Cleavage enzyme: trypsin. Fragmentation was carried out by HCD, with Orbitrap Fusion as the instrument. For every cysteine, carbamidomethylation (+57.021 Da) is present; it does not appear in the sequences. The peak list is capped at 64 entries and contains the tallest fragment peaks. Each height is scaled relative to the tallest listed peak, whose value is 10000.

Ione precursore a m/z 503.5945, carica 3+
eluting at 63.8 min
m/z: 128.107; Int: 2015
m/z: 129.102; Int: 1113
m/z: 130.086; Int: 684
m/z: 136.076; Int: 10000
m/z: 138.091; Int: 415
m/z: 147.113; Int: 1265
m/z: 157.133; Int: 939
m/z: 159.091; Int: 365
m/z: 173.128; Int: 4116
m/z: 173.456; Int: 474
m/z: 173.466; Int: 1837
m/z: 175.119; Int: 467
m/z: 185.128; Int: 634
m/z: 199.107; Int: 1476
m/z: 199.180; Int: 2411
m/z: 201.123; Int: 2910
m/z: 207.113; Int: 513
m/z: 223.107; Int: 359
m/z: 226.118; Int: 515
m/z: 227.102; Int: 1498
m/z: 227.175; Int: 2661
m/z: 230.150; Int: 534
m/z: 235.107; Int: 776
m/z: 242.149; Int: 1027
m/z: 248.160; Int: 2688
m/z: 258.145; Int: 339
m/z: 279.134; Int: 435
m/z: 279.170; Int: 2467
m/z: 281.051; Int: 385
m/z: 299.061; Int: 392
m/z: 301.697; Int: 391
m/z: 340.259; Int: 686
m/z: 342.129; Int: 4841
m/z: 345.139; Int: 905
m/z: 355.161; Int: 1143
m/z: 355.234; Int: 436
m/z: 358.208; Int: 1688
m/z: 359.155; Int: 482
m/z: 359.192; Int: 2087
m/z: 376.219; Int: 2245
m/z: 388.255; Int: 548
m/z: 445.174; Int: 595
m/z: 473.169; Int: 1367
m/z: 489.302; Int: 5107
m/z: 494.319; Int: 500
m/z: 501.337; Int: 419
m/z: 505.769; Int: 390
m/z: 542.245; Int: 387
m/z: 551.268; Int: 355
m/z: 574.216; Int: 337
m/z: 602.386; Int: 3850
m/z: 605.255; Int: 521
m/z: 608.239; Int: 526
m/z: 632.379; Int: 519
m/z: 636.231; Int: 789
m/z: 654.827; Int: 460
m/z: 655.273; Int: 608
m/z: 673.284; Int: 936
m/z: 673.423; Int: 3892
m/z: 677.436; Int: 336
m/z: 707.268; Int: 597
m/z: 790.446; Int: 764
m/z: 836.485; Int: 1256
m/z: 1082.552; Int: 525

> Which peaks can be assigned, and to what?
136.076: Imm-Y
489.302: y4
342.129: internal PED
173.128: a2
673.423: y6
602.386: y5
201.123: b2
248.160: y2
227.175: internal LI
199.180: internal LI-CO
376.219: y3
359.192: y3-NH3
358.208: y3-H2O
227.102: internal PE
199.107: internal TP
473.169: internal PEDM
147.113: y1
836.485: y7
129.102: y1-H2O
242.149: internal IQ
157.133: internal AL-CO
673.284: b6
636.231: internal PEDMY
235.107: internal YA
130.086: y1-NH3
185.128: internal AL
655.273: b6-H2O
707.268: internal PEDMYA
230.150: y2-H2O
1082.552: y9
207.113: internal YA-CO
654.827: y11^2
355.234: internal LIQ
301.697: y5^2
542.245: b5

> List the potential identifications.
VTPEDMYALIQTK
Assignment confidence: 0.99
Not ruled out: nothing close